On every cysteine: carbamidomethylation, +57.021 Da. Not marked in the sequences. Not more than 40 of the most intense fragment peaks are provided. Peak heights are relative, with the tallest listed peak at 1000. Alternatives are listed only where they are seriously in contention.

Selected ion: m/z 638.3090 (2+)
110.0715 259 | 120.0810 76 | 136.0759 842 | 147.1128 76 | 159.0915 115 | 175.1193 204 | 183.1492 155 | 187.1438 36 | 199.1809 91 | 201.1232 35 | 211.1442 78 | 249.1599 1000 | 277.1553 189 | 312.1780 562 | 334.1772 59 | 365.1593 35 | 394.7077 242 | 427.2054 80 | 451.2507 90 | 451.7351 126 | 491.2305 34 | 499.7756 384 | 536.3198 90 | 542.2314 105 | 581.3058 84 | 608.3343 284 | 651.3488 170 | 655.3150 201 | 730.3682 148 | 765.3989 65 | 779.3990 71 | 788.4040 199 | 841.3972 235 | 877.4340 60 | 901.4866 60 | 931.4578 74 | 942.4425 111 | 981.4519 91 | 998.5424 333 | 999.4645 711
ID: YIGTWLDDHR
Match confidence: very high
Other possibilities: none found
Theoretical neutral mass: 1274.6044 Da; Share of listed intensity explained: 61%; Bond coverage: 8 of 9; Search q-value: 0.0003; Precursor neutral mass: 1274.603 Da; Order not fixed by the main ion series: Y1-I2
Peak assignments:
m/z 175.1193: y1 +R
m/z 312.1780: y2 +H
m/z 427.2054: y3 +D
m/z 542.2314: y4 +D
m/z 655.3150: y5 +L
m/z 841.3972: y6 +W
m/z 942.4425: y7 +T
m/z 999.4645: y8 +G
m/z 277.1553: b2 +YI
m/z 334.1772: b3 +G
m/z 981.4519: y8-H2O
m/z 491.2305: y8-H2O 2+
m/z 249.1599: a2
m/z 110.0715: immonium H
m/z 136.0759: immonium Y
m/z 159.0915: immonium W

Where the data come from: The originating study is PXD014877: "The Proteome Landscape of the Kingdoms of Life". Automated in-StageTip (PreOmics iST) lysis, reduction and alkylation at 95 °C, trypsin/LysC digestion; eukaryotic peptides fractionated into 8 high-pH reversed-phase fractions; nanoLC on uPAC micropillar columns, label-free DDA on Q Exactive HF-X. Conditions of this sample: organism: Gallus gallus; fraction: high-pH fraction 7. Protein cleavage by trypsin. Fragmentation technique: HCD.